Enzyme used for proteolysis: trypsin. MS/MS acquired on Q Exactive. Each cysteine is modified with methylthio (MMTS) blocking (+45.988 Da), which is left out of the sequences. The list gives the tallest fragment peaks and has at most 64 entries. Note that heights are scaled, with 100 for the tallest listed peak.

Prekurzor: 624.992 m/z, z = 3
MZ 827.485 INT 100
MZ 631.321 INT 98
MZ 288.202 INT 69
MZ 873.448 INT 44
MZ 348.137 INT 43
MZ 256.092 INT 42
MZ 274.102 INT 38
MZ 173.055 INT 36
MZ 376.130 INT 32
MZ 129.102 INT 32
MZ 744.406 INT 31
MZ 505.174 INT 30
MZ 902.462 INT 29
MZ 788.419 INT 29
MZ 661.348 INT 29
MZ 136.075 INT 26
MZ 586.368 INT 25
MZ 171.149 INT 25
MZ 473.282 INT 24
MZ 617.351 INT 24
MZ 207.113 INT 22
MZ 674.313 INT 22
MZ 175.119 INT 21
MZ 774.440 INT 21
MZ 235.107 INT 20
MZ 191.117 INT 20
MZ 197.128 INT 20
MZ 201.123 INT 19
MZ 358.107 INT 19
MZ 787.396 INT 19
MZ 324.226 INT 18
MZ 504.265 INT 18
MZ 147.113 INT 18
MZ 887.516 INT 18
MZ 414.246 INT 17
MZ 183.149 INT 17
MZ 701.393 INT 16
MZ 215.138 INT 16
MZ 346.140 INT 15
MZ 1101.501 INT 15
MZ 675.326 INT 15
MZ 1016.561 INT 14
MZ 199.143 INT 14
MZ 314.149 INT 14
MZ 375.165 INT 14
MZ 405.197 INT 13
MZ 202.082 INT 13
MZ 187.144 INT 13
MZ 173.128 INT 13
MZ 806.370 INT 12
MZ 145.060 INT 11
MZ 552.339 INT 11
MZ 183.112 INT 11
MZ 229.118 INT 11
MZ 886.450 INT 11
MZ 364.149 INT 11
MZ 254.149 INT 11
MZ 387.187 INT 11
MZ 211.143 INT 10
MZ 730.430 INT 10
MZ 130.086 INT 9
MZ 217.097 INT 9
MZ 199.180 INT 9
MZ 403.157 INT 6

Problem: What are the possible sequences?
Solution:
* EVENSVSLLNSDIANLR: confident

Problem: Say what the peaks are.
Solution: 175.119 = y1, 288.202 = y2, 473.282 = y4, 586.368 = y5, 701.393 = y6, 788.419 = y7, 902.462 = y8, 229.118 = b2, 201.123 = a2

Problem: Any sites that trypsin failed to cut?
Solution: No missed sites.

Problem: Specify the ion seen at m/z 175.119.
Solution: At m/z 175.119 the ion is y1, which denotes the last residue (R), charge 1+.

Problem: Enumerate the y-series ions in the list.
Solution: y1, y2, y4, y5, y6, y7 and y8.